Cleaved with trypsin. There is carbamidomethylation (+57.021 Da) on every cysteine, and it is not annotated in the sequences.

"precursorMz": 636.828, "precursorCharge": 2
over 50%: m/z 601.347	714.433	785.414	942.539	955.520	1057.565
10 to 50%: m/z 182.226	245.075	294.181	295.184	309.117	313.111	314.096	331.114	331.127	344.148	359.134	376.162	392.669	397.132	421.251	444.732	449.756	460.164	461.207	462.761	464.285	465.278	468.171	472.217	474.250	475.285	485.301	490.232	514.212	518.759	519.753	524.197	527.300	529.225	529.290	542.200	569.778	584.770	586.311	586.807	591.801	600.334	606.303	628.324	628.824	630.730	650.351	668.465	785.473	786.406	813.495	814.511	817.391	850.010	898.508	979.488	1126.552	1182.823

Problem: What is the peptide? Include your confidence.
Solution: TNDEVIHGIFK
How sure: 99%
Also possible: none in contention

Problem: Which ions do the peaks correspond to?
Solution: 294.18: y2, 313.11: b3-H2O, 314.10: b3-NH3, 331.13: b3, 344.15: int. DEV, 460.16: b4, 462.76: y8-H2O^2+, 464.29: y4, 529.29: y9^2+, 542.20: b5-NH3, 586.31: y10^2+, 601.35: y5, 628.32: prec-NH3^2+, 628.82: prec-NH3^2+ iso1, 714.43: y6, 813.50: y7, 942.54: y8, 979.49: b9, 1057.57: y9, 1126.55: b10

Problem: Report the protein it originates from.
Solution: Transportin-3 (TNPO3, Q9Y5L0), residues 356 to 366.

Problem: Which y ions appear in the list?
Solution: y2, y4, y5, y6, y7, y8, y9 and y10.

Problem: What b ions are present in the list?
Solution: b3, b4, b9 and b10.